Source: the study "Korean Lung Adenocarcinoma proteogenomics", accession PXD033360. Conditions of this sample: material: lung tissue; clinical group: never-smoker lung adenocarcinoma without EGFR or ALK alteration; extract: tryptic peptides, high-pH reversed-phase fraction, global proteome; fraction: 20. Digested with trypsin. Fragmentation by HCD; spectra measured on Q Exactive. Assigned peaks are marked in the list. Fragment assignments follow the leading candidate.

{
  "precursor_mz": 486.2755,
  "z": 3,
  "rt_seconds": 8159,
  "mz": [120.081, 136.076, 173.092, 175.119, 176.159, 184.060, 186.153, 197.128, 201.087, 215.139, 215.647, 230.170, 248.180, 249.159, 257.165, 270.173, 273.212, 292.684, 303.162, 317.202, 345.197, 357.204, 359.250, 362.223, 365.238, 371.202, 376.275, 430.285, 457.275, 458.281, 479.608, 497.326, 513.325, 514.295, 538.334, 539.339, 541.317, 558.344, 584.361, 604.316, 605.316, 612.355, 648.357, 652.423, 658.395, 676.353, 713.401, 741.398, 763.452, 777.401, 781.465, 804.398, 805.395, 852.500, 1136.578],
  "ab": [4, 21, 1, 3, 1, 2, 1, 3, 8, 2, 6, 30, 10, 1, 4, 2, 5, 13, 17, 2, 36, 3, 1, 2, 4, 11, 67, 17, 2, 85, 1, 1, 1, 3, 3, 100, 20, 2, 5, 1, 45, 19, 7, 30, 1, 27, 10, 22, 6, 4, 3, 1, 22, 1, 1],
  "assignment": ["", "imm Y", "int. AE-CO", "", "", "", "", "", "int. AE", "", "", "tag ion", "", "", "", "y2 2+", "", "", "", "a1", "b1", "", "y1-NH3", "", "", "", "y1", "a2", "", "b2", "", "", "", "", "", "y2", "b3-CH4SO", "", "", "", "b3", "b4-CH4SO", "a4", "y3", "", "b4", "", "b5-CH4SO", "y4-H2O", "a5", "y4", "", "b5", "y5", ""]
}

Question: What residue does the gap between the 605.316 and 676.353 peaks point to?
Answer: Here the gap is 71.037, a match for alanine (A) with its residue mass of 71.037.

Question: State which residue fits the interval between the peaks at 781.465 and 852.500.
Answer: The gap amounts to 71.035; the matching residue is alanine (A) at residue mass 71.037.

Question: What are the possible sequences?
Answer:
#1 [TMT6plex]-DIM[Oxidation]AEIYK[TMT6plex] (prob. 0.99)

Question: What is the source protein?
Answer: Cathepsin B (CTSB, P07858), residues 238 to 245.

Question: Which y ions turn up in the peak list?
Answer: y1, y2, y3, y4 and y5.